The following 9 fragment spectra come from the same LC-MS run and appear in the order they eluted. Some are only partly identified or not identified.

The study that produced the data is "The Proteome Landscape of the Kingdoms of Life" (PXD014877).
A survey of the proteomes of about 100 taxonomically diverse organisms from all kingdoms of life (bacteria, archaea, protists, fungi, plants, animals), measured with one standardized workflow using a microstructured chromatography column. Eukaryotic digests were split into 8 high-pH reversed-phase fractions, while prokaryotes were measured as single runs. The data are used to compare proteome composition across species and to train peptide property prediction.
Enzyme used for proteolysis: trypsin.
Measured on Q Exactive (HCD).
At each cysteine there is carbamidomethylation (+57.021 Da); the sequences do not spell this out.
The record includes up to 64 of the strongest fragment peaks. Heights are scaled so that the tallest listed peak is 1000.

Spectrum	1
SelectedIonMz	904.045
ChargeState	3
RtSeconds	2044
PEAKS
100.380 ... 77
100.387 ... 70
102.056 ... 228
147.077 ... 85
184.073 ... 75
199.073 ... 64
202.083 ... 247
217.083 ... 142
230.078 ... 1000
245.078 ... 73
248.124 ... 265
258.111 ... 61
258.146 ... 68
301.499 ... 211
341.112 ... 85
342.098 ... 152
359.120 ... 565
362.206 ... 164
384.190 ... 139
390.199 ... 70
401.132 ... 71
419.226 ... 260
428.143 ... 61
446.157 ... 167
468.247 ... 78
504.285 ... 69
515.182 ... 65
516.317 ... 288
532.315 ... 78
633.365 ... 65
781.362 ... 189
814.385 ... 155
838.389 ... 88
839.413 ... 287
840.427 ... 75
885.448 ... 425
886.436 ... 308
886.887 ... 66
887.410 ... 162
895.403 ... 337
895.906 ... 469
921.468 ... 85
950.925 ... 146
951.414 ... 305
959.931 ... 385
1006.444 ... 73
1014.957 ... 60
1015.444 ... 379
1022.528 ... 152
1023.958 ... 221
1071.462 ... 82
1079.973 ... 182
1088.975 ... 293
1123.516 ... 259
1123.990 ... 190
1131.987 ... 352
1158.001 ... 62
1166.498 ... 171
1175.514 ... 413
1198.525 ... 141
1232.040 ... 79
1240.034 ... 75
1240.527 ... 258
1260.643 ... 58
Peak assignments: 362.21 is y3; 419.23 is y4; 532.32 is y5; 633.37 is y6; 921.47 is y9; 1022.53 is y10; 1260.64 is y12; 781.36 is y15^2+; 838.39 is y16^2+; 895.40 is y17^2+; 959.93 is y18^2+; 1023.96 is y19^2+; 1131.99 is y21^2+; 1175.51 is y22^2+; 1240.03 is y23^2+; 230.08 is b2; 359.12 is b3; 446.16 is b4; 258.15 is y2-NH3; 886.89 is y17-NH3^2+; 950.93 is y18-H2O^2+; 951.41 is y18-NH3^2+; 1014.96 is y19-H2O^2+; 1015.44 is y19-NH3^2+; 1079.97 is y20-NH3^2+; 1166.50 is y22-H2O^2+; 341.11 is b3-H2O; 342.10 is b3-NH3; 428.14 is b4-H2O; 515.18 is b5-H2O; 202.08 is a2; 199.07 is int. ES-H2O; 217.08 is int. ES; 245.08 is int. DE; 258.11 is int. EQ; 102.06 is Imm-E; 895.91 is y17^2+ isotope; 1240.53 is y23^2+ isotope
Candidate: NDESSEQENNADDHTTSSNTLGSQK at M+2
Conf.: 99%
Calculated monoisotopic mass: 2707.1077 Da
Protein match: PDZ domain containing ring finger 3 (PDZRN3, A0A8V0ZKD6)
Protein positions: 578-602
Observed mass: 2709.113 Da (M+2 peak)

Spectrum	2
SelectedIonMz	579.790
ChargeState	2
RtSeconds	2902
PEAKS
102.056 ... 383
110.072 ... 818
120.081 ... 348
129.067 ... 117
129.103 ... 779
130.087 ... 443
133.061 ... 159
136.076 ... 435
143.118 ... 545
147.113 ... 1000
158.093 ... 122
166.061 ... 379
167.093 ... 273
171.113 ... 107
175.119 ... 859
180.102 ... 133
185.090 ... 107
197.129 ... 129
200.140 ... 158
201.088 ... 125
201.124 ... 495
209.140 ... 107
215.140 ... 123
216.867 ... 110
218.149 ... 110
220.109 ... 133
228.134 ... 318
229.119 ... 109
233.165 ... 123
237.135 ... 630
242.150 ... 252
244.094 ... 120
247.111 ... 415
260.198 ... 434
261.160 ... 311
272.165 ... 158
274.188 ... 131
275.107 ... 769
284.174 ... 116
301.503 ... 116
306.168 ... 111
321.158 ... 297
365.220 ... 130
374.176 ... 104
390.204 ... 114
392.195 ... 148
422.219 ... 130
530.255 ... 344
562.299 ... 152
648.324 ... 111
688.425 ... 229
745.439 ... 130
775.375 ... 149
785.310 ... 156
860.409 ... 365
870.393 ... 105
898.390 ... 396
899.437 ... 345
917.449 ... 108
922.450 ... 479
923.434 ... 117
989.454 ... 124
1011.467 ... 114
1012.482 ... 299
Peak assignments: 147.11 is y1; 260.20 is y2; 785.31 is b7; 898.39 is b8; 1011.47 is b9; 129.10 is y1-H2O; 130.09 is y1-NH3; 870.39 is a8; 102.06 is Imm-E
Candidate: RDPEDDGILK at M+1
Conf.: 30%
Observed mass: 1157.565 Da (M+1 peak)

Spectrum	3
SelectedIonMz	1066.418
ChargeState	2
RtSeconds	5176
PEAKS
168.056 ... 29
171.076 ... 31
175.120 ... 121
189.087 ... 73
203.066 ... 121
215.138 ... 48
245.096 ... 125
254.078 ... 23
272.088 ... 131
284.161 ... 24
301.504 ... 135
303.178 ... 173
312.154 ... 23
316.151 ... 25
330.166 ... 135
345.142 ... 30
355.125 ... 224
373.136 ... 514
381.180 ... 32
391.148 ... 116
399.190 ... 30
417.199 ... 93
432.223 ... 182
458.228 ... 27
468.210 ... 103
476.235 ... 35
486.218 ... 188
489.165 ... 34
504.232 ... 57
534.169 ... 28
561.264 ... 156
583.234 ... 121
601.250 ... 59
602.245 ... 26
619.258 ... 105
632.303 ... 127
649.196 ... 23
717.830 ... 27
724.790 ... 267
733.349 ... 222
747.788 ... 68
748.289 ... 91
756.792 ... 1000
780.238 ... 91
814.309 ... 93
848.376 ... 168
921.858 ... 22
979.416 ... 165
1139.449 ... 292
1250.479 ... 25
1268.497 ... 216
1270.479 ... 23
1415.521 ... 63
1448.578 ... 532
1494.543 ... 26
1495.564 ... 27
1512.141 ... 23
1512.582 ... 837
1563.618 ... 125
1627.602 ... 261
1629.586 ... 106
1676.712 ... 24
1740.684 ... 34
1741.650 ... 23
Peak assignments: 175.12 is y1; 303.18 is y2; 432.22 is y3; 561.26 is y4; 632.30 is y5; 733.35 is y6; 848.38 is y7; 979.42 is y8; 1139.45 is y9; 1268.50 is y10; 1415.52 is y11; 1512.58 is y12; 756.79 is y12^2+; 1627.60 is y13; 814.31 is y13^2+; 1740.68 is y14; 203.07 is b2; 391.15 is b4; 504.23 is b5; 619.26 is b6; 1250.48 is y10-H2O; 1448.58 is y12-CH4SO; 1495.56 is y12-NH3; 724.79 is y12-CH4SO^2+; 747.79 is y12-H2O^2+; 748.29 is y12-NH3^2+; 1563.62 is y13-CH4SO; 272.09 is b3-H2O; 373.14 is b4-H2O; 486.22 is b5-H2O; 601.25 is b6-H2O; 476.24 is a5; 171.08 is int. ST-H2O; 189.09 is int. ST; 215.14 is int. TL; 245.10 is int. PM(+15.99); 312.15 is int. TLD-H2O; 330.17 is int. TLD; 417.20 is int. STLD; 489.17 is int. DPM(+15.99)E; 534.17 is int. PM(+15.99)EC; 780.24 is int. PM(+15.99)ECMD
Candidate: DSSTLDPM(+15.99)ECMDTAEEQR at M+1
Conf.: 99%
Calculated monoisotopic mass: 2129.8188 Da
Protein match: Mini-chromosome maintenance complex-binding protein (MCMBP, A0A8V0XFA1)
Protein positions: 403-420
Observed mass: 2130.821 Da (M+1 peak)

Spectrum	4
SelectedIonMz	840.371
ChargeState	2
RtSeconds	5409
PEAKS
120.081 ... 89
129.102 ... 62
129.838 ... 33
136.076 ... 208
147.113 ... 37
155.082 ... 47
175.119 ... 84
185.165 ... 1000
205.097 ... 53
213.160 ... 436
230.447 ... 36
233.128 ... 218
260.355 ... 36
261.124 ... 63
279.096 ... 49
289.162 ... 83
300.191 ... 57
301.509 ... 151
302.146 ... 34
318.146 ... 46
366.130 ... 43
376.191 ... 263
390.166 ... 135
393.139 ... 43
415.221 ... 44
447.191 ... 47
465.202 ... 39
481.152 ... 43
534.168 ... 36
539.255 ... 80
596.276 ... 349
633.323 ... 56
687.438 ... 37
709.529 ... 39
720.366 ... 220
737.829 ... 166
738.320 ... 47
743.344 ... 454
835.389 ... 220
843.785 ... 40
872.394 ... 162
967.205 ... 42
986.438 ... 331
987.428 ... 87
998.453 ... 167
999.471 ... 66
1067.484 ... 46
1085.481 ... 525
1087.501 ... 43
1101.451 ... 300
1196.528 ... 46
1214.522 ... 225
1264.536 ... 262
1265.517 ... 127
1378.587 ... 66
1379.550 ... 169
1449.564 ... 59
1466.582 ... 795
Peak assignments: 175.12 is y1; 289.16 is y3; 633.32 is y7; 720.37 is y8; 835.39 is y9; 998.45 is y10; 1085.48 is y11; 1214.52 is y12; 737.83 is y14^2+; 205.10 is b2; 302.15 is b3; 1067.48 is y11-H2O; 1196.53 is y12-H2O; 318.15 is int. GPY; 366.13 is int. SYD; 390.17 is int. PYE; 120.08 is Imm-F; 136.08 is Imm-Y
Candidate: FGPYESYDSGSSLGGR at M+1
Conf.: 98%
Calculated monoisotopic mass: 1677.7271 Da
Protein match: DBIRD complex subunit ZNF326 (ZNF326, Q5ZJ02)
Protein positions: 74-89
Observed mass: 1678.727 Da (M+1 peak)

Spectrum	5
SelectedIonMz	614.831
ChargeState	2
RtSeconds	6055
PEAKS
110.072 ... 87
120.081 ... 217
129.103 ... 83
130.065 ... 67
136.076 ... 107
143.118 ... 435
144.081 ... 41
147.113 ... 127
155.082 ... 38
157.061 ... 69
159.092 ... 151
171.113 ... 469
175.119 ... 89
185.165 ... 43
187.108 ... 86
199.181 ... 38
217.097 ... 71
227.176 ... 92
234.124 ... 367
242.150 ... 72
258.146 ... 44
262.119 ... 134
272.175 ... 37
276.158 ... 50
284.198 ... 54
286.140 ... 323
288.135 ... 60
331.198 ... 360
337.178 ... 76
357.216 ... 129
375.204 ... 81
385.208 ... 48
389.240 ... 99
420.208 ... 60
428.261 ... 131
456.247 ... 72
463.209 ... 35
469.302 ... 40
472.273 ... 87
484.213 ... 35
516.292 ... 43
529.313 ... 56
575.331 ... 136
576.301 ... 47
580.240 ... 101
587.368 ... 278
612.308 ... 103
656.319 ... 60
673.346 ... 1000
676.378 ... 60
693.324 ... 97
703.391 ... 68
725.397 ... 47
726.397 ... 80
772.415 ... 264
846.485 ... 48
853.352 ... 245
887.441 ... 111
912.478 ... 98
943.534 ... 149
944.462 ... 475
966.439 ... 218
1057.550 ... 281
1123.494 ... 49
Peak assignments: 175.12 is y1; 463.21 is y3; 673.35 is y5; 337.18 is y5^2+; 772.42 is y6; 887.44 is y7; 944.46 is y8; 1057.55 is y9; 171.11 is b2; 284.20 is b3; 456.25 is b5; 656.32 is y5-NH3; 143.12 is a2; 286.14 is int. LGD; 385.21 is int. VLGD
Candidate: AVLGDVPLCQR at M+1
Conf.: 99%
Calculated monoisotopic mass: 1226.6441 Da
Observed mass: 1227.647 Da (M+1 peak)

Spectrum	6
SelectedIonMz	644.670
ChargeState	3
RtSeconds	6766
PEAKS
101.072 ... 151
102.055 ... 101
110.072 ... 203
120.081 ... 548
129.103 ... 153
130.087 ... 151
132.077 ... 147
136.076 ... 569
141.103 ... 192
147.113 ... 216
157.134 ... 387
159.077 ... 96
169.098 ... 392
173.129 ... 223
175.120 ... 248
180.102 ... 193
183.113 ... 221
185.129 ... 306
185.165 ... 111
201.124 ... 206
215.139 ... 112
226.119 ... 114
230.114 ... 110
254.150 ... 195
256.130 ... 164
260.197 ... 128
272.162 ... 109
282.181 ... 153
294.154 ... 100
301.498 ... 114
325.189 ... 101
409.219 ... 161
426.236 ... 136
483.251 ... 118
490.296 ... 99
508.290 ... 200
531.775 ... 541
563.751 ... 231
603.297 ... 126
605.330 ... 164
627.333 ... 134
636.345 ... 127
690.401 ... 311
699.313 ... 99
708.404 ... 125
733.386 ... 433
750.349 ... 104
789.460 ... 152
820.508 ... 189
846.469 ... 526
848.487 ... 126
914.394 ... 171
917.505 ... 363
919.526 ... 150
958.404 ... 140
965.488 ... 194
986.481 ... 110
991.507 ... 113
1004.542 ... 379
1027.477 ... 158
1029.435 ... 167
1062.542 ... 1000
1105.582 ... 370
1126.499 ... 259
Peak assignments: 147.11 is y1; 180.10 is y3^2+; 965.49 is y8; 483.25 is y8^2+; 1062.54 is y9; 531.78 is y9^2+; 201.12 is b2; 272.16 is b3; 129.10 is y1-H2O; 130.09 is y1-NH3; 183.11 is b2-H2O; 254.15 is b3-H2O; 325.19 is b4-H2O; 173.13 is a2; 230.11 is int. SAA; 256.13 is int. ASP; 282.18 is int. PAI; 110.07 is Imm-H
Candidate: ISAASASPAIPPLVHCPDK at M+1
Conf.: 80%
Observed mass: 1930.988 Da (M+1 peak)

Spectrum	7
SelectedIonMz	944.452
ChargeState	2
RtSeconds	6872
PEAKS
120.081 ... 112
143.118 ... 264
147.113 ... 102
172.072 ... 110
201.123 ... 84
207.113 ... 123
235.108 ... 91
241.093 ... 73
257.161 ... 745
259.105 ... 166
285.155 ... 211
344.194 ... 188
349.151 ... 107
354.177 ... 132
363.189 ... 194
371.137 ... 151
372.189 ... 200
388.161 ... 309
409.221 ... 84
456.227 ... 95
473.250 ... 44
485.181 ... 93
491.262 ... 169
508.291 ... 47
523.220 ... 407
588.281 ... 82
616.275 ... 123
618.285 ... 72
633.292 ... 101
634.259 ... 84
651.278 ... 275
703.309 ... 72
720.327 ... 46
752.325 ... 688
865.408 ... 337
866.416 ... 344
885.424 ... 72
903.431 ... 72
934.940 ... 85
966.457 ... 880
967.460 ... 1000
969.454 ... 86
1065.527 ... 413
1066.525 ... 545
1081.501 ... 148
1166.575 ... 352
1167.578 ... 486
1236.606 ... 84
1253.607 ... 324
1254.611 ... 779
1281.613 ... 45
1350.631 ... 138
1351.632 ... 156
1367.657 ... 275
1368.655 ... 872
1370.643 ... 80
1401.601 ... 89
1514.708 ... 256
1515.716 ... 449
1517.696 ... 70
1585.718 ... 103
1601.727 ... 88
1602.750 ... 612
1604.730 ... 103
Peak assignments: 147.11 is y1; 363.19 is y3; 523.22 is y4; 651.28 is y5; 752.33 is y6; 865.41 is y7; 966.46 is y8; 1065.53 is y9; 1166.58 is y10; 1253.61 is y11; 1367.66 is y12; 1514.71 is y13; 172.07 is b3; 285.16 is b4; 372.19 is b5; 633.29 is b7; 720.33 is b8; 634.26 is y5-NH3; 1350.63 is y12-NH3; 354.18 is b5-H2O; 616.28 is b7-NH3; 703.31 is b8-NH3; 903.43 is b10-NH3; 257.16 is a4; 344.19 is a5; 934.94 is precursor-NH3^2+; 201.12 is int. IS; 207.11 is int. SF-CO; 235.11 is int. SF; 349.15 is int. SFN; 120.08 is Imm-F; 866.42 is y7 isotope; 967.46 is y8 isotope; 1066.53 is y9 isotope; 1167.58 is y10 isotope; 1254.61 is y11 isotope; 1351.63 is y12-NH3 isotope; 1368.66 is y12 isotope; 1515.72 is y13 isotope
Candidate: GGGISFNSTVTLTQCSEK at M+2
Conf.: 98%
Calculated monoisotopic mass: 1884.8887 Da
Observed mass: 1886.889 Da (M+2 peak)

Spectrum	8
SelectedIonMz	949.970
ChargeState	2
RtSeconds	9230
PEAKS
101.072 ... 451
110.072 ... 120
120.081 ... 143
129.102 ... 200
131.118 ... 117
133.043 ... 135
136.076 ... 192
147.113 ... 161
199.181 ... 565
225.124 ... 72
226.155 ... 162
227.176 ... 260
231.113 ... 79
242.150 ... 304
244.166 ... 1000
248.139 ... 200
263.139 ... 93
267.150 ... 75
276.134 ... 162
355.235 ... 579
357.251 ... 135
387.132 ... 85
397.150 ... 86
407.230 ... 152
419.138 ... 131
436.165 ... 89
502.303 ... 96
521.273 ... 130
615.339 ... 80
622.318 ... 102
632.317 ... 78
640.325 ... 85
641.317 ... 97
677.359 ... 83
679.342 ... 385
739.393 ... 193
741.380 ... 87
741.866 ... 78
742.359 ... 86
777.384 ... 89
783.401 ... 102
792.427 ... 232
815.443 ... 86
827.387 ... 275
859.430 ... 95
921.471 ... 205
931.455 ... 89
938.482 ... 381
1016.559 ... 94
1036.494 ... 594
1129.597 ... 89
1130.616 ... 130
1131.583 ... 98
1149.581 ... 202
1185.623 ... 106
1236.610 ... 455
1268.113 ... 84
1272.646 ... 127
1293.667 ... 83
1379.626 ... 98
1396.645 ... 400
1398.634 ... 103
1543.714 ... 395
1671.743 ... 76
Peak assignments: 147.11 is y1; 244.17 is y2; 407.23 is y3; 521.27 is y4; 622.32 is y5; 679.34 is y6; 792.43 is y7; 921.47 is y8; 1036.49 is y9; 1149.58 is y10; 1236.61 is y11; 1396.65 is y12; 1543.71 is y13; 227.18 is b2; 355.24 is b3; 502.30 is b4; 129.10 is y1-H2O; 226.16 is y2-H2O; 1379.63 is y12-NH3; 827.39 is y14-H2O^2+; 199.18 is a2; 242.15 is int. IQ; 248.14 is int. QF-CO; 276.13 is int. QF; 436.17 is int. QFC; 101.07 is Imm-Q; 120.08 is Imm-F; 133.04 is Imm-C(cam); 136.08 is Imm-Y
Candidate: LIQFCSIDELGTNYPK at M+1
Conf.: 99%
Calculated monoisotopic mass: 1896.9292 Da
Protein match: SAP30 binding protein (SAP30BP, A0A8V1AFG1)
Protein positions: 225-240
Observed mass: 1897.925 Da (M+1 peak)

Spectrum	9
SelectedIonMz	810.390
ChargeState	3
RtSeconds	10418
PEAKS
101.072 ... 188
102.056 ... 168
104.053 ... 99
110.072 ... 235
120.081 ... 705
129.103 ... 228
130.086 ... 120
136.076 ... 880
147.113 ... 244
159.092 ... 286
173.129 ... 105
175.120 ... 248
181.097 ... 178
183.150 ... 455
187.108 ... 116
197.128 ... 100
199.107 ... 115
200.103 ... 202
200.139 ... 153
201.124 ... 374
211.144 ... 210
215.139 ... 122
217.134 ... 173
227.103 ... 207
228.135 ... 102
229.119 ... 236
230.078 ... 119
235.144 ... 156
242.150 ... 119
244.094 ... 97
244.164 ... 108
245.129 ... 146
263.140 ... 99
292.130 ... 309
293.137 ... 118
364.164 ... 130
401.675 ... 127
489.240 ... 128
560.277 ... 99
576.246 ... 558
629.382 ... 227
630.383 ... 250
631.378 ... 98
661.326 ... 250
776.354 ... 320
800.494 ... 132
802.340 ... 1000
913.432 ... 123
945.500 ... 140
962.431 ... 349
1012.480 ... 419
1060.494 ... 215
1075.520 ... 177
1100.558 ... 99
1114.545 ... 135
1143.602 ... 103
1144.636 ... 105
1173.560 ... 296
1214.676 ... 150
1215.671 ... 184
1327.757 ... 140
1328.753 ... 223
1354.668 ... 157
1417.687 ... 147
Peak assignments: 147.11 is y1; 364.16 is y3; 576.25 is y5; 802.34 is y7; 401.68 is y7^2+; 1012.48 is y9; 263.14 is b2; 1173.56 is b10; 1417.69 is b12; 129.10 is y1-H2O; 130.09 is y1-NH3; 245.13 is b2-H2O; 235.14 is a2; 183.15 is int. IP-CO; 199.11 is int. PE-CO; 201.12 is int. DI-CO; 211.14 is int. IP; 227.10 is int. PE; 229.12 is int. DI; 102.06 is Imm-E; 104.05 is Imm-M; 110.07 is Imm-H; 120.08 is Imm-F; 136.08 is Imm-Y
Candidate: VYGEM(+15.99)LHVDIPFPIPEPDGCK
Conf.: 90%
Calculated monoisotopic mass: 2428.1443 Da
Protein match: NPC intracellular cholesterol transporter 2 (NPC2, Q5ZJS7)
Protein positions: 73-93
Observed mass: 2428.148 Da